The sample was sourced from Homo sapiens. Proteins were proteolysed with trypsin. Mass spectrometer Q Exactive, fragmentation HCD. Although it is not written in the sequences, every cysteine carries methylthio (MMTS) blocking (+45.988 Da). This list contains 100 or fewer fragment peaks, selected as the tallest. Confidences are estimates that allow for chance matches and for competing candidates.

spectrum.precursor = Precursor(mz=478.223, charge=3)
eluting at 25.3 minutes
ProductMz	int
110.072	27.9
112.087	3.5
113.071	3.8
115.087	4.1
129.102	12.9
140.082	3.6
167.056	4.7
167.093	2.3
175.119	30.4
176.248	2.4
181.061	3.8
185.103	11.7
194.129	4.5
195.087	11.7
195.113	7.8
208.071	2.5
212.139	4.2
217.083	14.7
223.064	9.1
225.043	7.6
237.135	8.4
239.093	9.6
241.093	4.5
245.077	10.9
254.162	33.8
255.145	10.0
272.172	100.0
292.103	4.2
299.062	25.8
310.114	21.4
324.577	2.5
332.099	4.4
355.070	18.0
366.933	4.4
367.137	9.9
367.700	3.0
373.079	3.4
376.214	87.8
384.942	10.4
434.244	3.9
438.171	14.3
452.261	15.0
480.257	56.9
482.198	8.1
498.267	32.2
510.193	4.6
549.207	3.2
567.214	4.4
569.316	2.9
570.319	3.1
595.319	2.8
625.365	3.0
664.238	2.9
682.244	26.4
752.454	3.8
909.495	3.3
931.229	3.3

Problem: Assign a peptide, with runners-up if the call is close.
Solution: DEAGHGDPRPEPR (0.99)

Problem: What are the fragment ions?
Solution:
  110.072 immonium H
  112.087 immonium R-NH3
  167.093 int. GH-CO
  175.119 y(1)+
  195.087 int. GH
  217.083 a(2)+
  245.077 b(2)+
  254.162 y(2)-H2O+
  255.145 y(2)-NH3+
  272.172 y(2)+
  310.114 int. HGD
  367.137 int. GHGD
  367.700 y(6)-NH3++
  376.214 y(6)++
  480.257 y(4)-H2O+
  482.198 a(5)+
  498.267 y(4)+
  510.193 b(5)+
  549.207 b(6)-H2O+
  567.214 b(6)+
  664.238 b(7)-H2O+
  682.244 b(7)+